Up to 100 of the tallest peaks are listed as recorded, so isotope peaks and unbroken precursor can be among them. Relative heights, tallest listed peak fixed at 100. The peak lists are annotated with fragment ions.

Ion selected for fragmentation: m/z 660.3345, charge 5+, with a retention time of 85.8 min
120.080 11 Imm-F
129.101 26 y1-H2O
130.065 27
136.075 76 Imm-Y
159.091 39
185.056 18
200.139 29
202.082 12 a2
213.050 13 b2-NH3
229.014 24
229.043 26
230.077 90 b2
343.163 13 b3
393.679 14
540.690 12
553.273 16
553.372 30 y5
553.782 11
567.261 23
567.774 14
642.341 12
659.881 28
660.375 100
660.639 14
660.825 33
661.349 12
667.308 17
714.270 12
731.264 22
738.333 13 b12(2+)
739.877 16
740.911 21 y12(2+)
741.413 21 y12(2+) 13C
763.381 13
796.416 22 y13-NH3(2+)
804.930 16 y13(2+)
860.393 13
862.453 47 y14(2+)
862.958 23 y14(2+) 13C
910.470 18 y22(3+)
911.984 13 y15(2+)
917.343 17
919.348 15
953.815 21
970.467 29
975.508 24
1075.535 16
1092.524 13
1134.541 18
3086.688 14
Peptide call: DNIPEDLRDPFYVDQYEQEHIKPPVIK, probable, 90%
Modified residues: none | Chemical formula: C150H225N37O47 | Error: +0.2 ppm | Explained intensity: 40% | Cleavages seen: 8 of 26 | Observed mass: 3296.636 Da | Order not shown by the fragments: D1-N2, P4-E5, D6-Y12, Y16-K22, P23-K27

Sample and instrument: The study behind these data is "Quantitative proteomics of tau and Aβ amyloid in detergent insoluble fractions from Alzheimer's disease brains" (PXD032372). The sample is from Homo sapiens. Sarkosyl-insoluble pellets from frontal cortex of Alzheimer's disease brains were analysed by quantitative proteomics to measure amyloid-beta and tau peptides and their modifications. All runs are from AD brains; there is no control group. Recorded for this sample: material: frontal cortex; clinical group: Alzheimer's disease. The enzyme used for digestion was trypsin. Acquisition details: instrument Orbitrap Eclipse, fragmentation HCD.